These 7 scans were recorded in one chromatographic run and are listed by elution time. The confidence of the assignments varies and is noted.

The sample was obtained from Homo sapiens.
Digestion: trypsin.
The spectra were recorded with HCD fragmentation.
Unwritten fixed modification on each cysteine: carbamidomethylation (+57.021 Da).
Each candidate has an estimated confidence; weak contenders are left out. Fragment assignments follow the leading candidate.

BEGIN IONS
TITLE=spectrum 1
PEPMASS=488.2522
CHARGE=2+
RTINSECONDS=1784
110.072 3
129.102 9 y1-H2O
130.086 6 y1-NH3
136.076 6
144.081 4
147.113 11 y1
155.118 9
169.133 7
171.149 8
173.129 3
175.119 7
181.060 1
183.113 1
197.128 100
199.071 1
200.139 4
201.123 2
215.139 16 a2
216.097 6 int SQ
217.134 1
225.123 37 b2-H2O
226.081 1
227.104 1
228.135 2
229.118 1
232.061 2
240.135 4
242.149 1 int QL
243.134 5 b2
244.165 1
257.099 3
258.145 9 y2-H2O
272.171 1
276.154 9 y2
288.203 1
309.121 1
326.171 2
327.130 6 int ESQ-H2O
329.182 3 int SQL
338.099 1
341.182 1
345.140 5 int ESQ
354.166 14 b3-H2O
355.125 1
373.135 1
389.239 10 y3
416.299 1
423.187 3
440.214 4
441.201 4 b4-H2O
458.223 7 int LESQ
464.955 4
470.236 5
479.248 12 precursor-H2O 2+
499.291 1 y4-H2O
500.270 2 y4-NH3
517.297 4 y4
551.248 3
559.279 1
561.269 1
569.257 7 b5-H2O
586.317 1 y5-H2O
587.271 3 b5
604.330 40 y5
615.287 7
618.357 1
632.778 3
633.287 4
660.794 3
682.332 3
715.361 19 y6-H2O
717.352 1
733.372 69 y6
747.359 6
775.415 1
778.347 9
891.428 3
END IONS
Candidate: (ac)-SLESQLEK, high

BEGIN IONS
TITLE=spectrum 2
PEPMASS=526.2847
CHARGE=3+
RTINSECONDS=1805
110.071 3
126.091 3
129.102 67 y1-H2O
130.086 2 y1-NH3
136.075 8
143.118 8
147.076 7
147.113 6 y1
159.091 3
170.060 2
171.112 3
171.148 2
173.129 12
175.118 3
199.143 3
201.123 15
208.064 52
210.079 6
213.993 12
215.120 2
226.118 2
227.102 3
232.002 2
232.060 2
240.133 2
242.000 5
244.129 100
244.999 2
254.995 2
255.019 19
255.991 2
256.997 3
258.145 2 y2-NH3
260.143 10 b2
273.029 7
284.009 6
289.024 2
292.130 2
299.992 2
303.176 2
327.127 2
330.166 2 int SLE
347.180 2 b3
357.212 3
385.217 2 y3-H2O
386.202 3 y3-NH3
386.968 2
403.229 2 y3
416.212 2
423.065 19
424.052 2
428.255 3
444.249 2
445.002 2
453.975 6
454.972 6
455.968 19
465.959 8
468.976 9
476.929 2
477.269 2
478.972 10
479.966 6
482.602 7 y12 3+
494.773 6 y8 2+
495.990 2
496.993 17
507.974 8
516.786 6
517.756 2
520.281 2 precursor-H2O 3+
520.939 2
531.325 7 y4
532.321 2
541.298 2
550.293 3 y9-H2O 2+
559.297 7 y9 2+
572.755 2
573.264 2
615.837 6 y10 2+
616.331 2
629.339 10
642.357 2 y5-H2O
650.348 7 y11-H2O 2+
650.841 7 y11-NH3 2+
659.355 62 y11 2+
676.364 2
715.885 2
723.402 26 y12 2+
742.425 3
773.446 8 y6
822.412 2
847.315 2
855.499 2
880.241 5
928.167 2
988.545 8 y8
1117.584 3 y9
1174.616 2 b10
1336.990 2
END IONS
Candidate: MKSLESQLEKQQK, high

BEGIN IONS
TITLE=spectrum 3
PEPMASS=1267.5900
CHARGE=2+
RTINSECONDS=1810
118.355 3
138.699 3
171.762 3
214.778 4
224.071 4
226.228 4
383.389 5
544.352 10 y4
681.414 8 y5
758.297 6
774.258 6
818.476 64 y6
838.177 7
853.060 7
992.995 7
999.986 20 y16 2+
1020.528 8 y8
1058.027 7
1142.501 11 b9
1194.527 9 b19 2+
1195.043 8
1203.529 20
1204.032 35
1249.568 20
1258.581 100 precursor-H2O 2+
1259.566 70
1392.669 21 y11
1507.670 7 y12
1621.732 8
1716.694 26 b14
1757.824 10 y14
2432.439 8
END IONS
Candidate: EYQDLQHLDNEESDHHQLRK, fairly high

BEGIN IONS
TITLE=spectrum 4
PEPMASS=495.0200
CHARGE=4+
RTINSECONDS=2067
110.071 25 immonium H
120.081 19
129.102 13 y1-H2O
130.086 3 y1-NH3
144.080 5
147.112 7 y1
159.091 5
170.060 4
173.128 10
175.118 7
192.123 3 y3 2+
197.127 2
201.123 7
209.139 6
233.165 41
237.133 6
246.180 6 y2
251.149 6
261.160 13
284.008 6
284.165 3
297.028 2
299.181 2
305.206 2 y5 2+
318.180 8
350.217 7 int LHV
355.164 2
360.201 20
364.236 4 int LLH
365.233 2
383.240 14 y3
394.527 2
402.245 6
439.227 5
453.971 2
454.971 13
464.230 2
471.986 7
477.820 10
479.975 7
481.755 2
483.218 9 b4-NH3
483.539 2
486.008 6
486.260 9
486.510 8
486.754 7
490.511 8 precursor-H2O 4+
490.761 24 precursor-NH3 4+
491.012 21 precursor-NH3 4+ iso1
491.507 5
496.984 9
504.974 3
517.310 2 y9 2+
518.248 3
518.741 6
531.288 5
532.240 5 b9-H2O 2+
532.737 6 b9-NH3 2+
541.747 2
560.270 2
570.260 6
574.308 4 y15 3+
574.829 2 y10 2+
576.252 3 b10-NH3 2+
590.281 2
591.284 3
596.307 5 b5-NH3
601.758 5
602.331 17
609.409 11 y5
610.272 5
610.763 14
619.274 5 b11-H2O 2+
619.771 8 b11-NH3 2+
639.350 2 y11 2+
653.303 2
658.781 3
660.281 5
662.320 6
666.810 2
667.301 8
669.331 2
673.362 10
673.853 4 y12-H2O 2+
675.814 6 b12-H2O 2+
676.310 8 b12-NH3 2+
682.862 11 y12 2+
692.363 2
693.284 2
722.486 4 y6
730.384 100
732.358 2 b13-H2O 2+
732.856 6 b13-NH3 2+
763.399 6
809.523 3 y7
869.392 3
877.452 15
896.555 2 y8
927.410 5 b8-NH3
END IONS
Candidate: QQKDLSEDHSSLLLHVK, fairly high

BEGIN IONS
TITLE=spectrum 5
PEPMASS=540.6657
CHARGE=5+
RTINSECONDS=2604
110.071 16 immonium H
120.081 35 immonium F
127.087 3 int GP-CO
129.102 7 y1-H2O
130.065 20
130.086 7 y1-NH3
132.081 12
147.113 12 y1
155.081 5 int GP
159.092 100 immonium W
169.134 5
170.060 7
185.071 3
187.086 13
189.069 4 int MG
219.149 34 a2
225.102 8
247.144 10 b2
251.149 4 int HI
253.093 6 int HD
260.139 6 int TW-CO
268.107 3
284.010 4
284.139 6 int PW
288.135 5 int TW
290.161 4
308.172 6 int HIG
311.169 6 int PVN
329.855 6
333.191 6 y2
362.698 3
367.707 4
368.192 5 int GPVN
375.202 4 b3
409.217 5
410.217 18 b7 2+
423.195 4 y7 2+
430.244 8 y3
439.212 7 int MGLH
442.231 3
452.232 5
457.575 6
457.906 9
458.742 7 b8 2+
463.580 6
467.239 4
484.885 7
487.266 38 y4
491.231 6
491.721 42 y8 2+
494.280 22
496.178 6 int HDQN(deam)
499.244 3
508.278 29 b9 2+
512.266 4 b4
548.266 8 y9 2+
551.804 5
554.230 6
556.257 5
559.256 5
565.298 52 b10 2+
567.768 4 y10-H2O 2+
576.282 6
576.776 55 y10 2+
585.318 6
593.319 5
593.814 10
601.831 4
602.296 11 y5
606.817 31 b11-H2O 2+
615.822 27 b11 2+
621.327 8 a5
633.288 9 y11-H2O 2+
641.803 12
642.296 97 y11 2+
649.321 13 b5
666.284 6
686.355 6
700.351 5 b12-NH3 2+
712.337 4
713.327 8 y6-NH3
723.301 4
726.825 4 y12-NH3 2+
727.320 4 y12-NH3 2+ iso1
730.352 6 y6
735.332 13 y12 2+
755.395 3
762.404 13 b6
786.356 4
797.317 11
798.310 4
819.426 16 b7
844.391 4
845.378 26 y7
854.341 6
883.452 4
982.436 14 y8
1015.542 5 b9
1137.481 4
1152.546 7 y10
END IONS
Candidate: FVQHHIGPVNTWMGLHDQN(deam)GPWK, high

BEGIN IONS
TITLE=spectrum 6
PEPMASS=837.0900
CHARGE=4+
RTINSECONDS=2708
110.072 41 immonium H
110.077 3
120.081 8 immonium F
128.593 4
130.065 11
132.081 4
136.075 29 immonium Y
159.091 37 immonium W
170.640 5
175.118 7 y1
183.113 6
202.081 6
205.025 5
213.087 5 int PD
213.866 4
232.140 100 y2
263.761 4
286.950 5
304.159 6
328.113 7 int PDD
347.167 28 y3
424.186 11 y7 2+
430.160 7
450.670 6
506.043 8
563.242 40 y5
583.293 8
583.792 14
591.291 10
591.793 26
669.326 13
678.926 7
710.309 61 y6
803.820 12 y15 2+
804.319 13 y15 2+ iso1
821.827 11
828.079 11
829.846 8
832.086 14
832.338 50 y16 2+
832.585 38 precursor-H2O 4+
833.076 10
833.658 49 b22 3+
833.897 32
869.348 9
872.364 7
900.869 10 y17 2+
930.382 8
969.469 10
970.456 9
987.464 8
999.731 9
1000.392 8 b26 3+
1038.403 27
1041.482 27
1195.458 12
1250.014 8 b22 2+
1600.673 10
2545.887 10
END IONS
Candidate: N(deam)WRPEQPDDWYGHGLGGGEDCAHFTDDGR, low; or NWRPEQ(deam)PDDWYGHGLGGGEDCAHFTDDGR, very low; or NWRPEQPDDWYGHGLGGGEDCAHFTDDGR with an M+1 precursor, very low

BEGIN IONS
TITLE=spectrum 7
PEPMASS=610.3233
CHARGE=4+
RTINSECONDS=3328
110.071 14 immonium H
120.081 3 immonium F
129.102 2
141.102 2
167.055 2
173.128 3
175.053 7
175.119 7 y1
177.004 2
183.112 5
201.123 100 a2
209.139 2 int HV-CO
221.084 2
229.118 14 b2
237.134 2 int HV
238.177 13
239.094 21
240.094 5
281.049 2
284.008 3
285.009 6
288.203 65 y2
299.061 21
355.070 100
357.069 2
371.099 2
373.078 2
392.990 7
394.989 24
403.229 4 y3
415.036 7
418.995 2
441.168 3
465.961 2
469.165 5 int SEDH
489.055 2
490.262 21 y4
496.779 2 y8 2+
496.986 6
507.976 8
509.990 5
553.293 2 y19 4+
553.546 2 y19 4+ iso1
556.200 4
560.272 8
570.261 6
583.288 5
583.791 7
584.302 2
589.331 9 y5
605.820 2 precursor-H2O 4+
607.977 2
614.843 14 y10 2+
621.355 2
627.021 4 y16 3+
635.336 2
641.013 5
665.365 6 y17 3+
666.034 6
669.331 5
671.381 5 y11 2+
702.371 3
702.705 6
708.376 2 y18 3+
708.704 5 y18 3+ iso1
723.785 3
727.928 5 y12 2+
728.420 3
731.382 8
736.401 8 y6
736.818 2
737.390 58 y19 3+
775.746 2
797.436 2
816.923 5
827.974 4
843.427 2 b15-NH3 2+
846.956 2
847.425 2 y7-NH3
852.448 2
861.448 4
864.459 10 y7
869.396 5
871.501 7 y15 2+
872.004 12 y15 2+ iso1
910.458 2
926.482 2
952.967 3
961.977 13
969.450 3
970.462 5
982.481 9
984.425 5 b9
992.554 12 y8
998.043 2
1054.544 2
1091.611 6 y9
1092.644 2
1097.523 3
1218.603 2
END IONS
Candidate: DLSEDHSSLLLHVKQFVSDLR, high